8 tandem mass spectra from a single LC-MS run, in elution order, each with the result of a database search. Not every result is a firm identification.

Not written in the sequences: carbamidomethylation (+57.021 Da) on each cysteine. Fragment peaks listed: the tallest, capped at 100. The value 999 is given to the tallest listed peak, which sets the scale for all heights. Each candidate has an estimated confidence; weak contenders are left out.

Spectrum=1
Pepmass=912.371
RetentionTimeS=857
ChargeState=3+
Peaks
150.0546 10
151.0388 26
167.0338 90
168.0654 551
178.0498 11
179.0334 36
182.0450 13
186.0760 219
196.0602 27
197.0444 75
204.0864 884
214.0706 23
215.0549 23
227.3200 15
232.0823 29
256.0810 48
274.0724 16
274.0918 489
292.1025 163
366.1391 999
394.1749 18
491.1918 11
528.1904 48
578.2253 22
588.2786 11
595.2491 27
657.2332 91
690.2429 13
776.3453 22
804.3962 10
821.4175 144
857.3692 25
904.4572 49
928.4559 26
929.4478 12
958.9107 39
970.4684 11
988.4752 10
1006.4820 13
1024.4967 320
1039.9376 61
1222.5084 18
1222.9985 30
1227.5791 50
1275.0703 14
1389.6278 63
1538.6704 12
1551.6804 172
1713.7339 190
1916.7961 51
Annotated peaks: 168.0654 -> HexNAc-2H2O | 186.0760 -> HexNAc-H2O | 204.0864 -> HexNAc | 274.0918 -> NeuAc-H2O | 292.1025 -> NeuAc | 366.1391 -> HexHexNAc | 394.1749 -> y3 | 491.1918 -> y4-NH3 | 528.1904 -> Hex2HexNAc | 578.2253 -> y5-NH3 | 588.2786 -> b5 | 595.2491 -> y5 | 657.2332 -> HexHexNAcNeuAc | 776.3453 -> Y4 2+ | 821.4175 -> Y0 | 857.3692 -> Y5 2+ | 1024.4967 -> Y1 | 1227.5791 -> Y2 | 1389.6278 -> Y3 | 1551.6804 -> Y4 | 1713.7339 -> Y5
Top hit: LISN[+1913.6770]CSK
Posterior probability: 90%
Also possible: nothing close
Share of listed intensity explained: 85%

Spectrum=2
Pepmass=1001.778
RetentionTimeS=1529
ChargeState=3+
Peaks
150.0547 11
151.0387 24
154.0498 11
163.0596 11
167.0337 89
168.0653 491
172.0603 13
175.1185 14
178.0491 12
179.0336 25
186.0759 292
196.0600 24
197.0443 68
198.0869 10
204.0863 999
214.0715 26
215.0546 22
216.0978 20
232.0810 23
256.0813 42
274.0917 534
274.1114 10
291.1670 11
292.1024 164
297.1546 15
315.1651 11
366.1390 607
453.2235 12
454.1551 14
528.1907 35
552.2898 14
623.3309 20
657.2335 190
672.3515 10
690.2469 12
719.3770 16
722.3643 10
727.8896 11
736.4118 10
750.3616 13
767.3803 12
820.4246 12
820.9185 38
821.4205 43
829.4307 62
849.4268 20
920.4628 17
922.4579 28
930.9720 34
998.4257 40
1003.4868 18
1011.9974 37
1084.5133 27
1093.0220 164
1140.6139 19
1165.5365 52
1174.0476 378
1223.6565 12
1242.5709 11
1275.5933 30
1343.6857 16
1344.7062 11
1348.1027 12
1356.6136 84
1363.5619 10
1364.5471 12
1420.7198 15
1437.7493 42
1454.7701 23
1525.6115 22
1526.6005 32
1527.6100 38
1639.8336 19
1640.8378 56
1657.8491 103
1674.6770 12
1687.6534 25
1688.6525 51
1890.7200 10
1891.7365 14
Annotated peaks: 168.0653 -> HexNAc-2H2O | 186.0759 -> HexNAc-H2O | 198.0869 -> b2-H2O | 204.0863 -> HexNAc | 216.0978 -> b2 | 274.0917 -> NeuAc-H2O | 291.1670 -> y3 | 292.1024 -> NeuAc | 297.1546 -> b3-H2O | 315.1651 -> b3 | 366.1390 -> HexHexNAc | 453.2235 -> int PAHF | 528.1907 -> Hex2HexNAc | 552.2898 -> int PAHFV | 623.3309 -> int PAHFVA | 657.2335 -> HexHexNAcNeuAc | 727.8896 -> Y0 2+ | 750.3616 -> b7-NH3 | 767.3803 -> b7 | 829.4307 -> Y1 2+ | 849.4268 -> b8-NH3 | 920.4628 -> b9-NH3 | 930.9720 -> Y2 2+ | 1011.9974 -> Y3 2+ | 1093.0220 -> Y4 2+ | 1140.6139 -> y11 | 1174.0476 -> Y5 2+ | 1454.7701 -> Y0 | 1657.8491 -> Y1
Top hit: QSVPAHFVALN[+1548.5448]GSK
Posterior probability: 90%
Also possible: nothing close
Share of listed intensity explained: 77%

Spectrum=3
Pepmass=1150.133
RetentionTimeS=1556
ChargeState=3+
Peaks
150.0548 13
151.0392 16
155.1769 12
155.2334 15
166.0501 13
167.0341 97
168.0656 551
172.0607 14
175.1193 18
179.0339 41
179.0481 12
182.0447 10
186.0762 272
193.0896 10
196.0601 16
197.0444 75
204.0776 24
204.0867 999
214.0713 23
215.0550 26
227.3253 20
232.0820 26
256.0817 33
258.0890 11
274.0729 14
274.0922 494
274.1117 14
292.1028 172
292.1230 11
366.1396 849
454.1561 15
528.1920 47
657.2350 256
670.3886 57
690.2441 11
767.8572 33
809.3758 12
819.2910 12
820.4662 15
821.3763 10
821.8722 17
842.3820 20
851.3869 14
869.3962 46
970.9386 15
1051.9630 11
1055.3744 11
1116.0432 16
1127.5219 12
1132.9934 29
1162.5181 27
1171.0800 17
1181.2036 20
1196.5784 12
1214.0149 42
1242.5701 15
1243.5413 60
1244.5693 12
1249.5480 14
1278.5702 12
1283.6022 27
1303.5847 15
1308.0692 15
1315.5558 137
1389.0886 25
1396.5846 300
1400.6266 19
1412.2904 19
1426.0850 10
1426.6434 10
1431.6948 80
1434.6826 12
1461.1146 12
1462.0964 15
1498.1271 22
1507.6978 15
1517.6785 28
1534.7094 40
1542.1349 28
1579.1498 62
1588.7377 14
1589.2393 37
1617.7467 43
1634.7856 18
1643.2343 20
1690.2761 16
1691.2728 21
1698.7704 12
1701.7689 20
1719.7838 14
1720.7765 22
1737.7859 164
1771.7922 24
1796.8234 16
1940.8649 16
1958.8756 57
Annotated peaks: 168.0656 -> HexNAc-2H2O | 175.1193 -> y1 | 186.0762 -> HexNAc-H2O | 204.0867 -> HexNAc | 274.0922 -> NeuAc-H2O | 292.1028 -> NeuAc | 366.1396 -> HexHexNAc | 528.1920 -> Hex2HexNAc | 657.2350 -> HexHexNAcNeuAc | 767.8572 -> Y0 2+ | 820.4662 -> y7 | 869.3962 -> Y1 2+ | 970.9386 -> Y2 2+ | 1051.9630 -> Y3 2+ | 1132.9934 -> Y4 2+ | 1196.5784 -> y10 | 1214.0149 -> Y5 2+ | 1283.6022 -> y11 | 1534.7094 -> Y0 | 1737.7859 -> Y1 | 1940.8649 -> Y2
Top hit: N[+1913.6770]HSCSEGQISIFR
Posterior probability: 90%
Also possible: nothing close
Share of listed intensity explained: 66%

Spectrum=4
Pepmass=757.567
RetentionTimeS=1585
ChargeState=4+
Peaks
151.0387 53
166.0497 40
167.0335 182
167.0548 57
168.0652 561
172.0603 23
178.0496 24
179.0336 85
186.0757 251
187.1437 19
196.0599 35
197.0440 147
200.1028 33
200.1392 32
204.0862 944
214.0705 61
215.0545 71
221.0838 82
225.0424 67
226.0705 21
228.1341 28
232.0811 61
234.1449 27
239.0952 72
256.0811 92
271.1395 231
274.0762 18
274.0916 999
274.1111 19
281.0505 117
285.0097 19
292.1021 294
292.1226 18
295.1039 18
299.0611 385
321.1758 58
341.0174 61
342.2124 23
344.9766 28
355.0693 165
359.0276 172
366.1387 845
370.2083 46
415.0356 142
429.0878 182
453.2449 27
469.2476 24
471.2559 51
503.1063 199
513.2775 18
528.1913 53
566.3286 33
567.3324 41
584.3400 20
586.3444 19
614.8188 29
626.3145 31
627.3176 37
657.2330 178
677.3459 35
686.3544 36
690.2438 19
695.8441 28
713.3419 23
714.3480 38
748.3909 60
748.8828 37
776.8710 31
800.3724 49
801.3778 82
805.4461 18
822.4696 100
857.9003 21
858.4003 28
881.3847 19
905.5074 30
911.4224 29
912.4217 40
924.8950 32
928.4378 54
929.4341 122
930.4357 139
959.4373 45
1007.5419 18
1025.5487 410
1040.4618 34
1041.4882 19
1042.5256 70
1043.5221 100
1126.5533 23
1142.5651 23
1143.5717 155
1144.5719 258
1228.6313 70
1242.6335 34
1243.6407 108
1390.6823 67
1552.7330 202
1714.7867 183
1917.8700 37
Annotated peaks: no assignments
Top hit: unassigned

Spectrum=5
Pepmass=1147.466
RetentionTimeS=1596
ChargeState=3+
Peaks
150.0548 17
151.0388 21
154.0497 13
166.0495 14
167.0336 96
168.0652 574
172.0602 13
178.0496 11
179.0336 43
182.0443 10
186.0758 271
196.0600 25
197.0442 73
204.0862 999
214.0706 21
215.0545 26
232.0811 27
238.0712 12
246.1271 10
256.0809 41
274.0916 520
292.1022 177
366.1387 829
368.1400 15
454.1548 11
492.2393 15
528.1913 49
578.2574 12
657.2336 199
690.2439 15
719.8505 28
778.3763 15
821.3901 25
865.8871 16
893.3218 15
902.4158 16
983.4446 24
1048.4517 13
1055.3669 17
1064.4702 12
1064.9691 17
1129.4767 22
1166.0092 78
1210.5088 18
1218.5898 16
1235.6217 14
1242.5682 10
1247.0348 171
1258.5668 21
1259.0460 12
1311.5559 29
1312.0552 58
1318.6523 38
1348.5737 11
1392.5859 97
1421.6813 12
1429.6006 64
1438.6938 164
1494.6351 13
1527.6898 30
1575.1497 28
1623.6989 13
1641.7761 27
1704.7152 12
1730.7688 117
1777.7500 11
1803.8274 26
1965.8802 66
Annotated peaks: no assignments
Top hit: not identified

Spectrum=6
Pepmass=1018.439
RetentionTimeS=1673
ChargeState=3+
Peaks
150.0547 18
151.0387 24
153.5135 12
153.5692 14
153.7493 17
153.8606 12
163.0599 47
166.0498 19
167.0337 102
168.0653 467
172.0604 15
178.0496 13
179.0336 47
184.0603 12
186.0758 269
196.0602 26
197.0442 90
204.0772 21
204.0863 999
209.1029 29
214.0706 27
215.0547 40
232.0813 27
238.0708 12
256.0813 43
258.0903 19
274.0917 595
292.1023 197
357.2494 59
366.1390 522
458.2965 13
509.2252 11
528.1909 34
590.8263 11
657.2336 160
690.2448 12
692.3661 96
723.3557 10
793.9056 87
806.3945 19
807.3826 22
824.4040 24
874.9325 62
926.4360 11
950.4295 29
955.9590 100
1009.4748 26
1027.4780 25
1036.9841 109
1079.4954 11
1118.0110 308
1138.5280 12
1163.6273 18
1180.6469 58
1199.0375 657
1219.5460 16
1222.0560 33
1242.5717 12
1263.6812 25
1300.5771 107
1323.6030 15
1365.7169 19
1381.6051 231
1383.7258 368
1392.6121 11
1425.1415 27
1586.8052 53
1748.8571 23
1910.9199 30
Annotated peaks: 168.0653 -> HexNAc-2H2O | 186.0758 -> HexNAc-H2O | 204.0863 -> HexNAc | 209.1029 -> b2 | 274.0917 -> NeuAc-H2O | 292.1023 -> NeuAc | 357.2494 -> y3 | 366.1390 -> HexHexNAc | 458.2965 -> y4 | 509.2252 -> b4 | 528.1909 -> Hex2HexNAc | 590.8263 -> Y0 2+ | 657.2336 -> HexHexNAcNeuAc | 692.3661 -> Y1 2+ | 723.3557 -> b6 | 793.9056 -> Y2 2+ | 806.3945 -> b7-H2O | 807.3826 -> b7-NH3 | 824.4040 -> b7 | 874.9325 -> Y3 2+ | 955.9590 -> Y4 2+ | 1036.9841 -> Y5 2+ | 1180.6469 -> Y0 | 1383.7258 -> Y1 | 1586.8052 -> Y2 | 1748.8571 -> Y3 | 1910.9199 -> Y4
Top hit: HAN[+1872.6505]WTLTPLK
Posterior probability: 90%
Also possible: nothing close
Share of listed intensity explained: 66%

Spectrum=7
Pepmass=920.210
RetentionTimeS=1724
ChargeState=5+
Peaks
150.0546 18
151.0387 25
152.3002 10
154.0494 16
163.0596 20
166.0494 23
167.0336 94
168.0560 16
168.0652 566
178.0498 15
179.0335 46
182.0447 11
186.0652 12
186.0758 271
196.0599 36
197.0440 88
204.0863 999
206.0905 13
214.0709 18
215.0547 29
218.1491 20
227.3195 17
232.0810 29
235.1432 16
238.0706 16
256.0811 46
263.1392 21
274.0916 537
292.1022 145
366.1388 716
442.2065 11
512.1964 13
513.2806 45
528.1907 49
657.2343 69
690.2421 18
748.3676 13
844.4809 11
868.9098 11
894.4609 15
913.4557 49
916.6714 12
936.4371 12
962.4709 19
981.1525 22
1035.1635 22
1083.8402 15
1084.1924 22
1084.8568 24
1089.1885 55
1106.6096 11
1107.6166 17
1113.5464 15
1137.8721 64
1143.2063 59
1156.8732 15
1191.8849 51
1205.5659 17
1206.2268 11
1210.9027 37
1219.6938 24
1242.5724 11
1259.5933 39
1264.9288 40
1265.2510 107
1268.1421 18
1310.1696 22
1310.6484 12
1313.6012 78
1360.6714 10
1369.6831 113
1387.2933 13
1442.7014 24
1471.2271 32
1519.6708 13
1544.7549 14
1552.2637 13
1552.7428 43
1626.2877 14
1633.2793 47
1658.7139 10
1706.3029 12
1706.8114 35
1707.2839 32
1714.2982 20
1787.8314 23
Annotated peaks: 168.0652 -> HexNAc-2H2O | 186.0758 -> HexNAc-H2O | 204.0863 -> HexNAc | 218.1491 -> y2 | 235.1432 -> a2 | 263.1392 -> b2 | 274.0916 -> NeuAc-H2O | 292.1022 -> NeuAc | 366.1388 -> HexHexNAc | 512.1964 -> HexHexNAcFuc | 513.2806 -> b4 | 528.1907 -> Hex2HexNAc | 657.2343 -> HexHexNAcNeuAc | 748.3676 -> y6 | 894.4609 -> b7 | 913.4557 -> Y1 3+ | 936.4371 -> y8 | 981.1525 -> Y2 3+ | 1035.1635 -> Y3 3+ | 1089.1885 -> Y4 3+ | 1106.6096 -> b9 | 1107.6166 -> b9 isotope | 1143.2063 -> Y5 3+ | 1219.6938 -> b10 | 1268.1421 -> Y0 2+ | 1369.6831 -> Y1 2+ | 1442.7014 -> Y1+Fuc 2+ | 1471.2271 -> Y2 2+ | 1633.2793 -> Y4 2+ | 1714.2982 -> Y5 2+
Top hit: VYIHPFHLVIHN[+2059.7349]ESTCEQLAK isolated at M+2
Posterior probability: 90%
Also possible: nothing close
Share of listed intensity explained: 73%

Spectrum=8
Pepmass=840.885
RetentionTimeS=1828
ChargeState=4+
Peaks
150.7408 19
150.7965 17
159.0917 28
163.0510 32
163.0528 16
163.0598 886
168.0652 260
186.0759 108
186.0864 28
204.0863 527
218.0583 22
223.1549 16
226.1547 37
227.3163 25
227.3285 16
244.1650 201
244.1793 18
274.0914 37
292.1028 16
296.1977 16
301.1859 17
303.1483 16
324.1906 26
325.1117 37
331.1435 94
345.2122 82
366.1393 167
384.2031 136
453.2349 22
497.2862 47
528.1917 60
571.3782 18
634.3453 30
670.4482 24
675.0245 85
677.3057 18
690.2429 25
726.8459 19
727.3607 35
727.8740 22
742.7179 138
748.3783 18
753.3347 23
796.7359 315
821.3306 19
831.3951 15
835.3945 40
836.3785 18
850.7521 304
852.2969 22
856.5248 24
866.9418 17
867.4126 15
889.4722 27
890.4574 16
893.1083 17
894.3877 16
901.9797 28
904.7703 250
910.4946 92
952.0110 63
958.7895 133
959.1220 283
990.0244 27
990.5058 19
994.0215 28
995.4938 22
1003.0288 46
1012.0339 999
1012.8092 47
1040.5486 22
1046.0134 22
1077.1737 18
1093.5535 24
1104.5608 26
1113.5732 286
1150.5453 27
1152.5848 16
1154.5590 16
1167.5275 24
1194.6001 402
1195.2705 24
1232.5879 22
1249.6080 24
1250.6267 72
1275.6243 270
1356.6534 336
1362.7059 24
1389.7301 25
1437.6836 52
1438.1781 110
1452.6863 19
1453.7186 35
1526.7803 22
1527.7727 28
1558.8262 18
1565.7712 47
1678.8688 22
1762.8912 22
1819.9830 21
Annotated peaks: 159.0917 -> imm(W) | 168.0652 -> HexNAc-2H2O | 186.0759 -> HexNAc-H2O | 204.0863 -> HexNAc | 226.1547 -> y2-H2O | 244.1650 -> y2 | 345.2122 -> y3 | 366.1393 -> HexHexNAc | 384.2031 -> b3 | 497.2862 -> b4 | 528.1917 -> Hex2HexNAc | 571.3782 -> y5 | 634.3453 -> b5 | 670.4482 -> y6 | 675.0245 -> Y1 3+ | 742.7179 -> Y2 3+ | 748.3783 -> b6 | 796.7359 -> Y3 3+ | 850.7521 -> Y4 3+ | 856.5248 -> y7 | 904.7703 -> Y5 3+ | 910.4946 -> Y0 2+ | 1012.0339 -> Y1 2+ | 1113.5732 -> Y2 2+ | 1150.5453 -> b9 | 1194.6001 -> Y3 2+ | 1232.5879 -> b10-NH3 | 1249.6080 -> b10 | 1275.6243 -> Y4 2+ | 1356.6534 -> Y5 2+ | 1362.7059 -> b11 | 1558.8262 -> b13-H2O | 1819.9830 -> Y0
Top hit: VFHIHNESWVLLTPK with an N-glycan of about 1541 Da, composition not settled
Posterior probability: 90%
Also possible: nothing close

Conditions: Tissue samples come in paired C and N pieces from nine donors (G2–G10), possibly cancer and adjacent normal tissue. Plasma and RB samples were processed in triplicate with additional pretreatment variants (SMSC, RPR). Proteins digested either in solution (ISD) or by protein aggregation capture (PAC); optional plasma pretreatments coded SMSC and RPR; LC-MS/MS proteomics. Recorded for this sample: material: plasma. Proteins were subjected to digestion with trypsin. Dissociation method: HCD.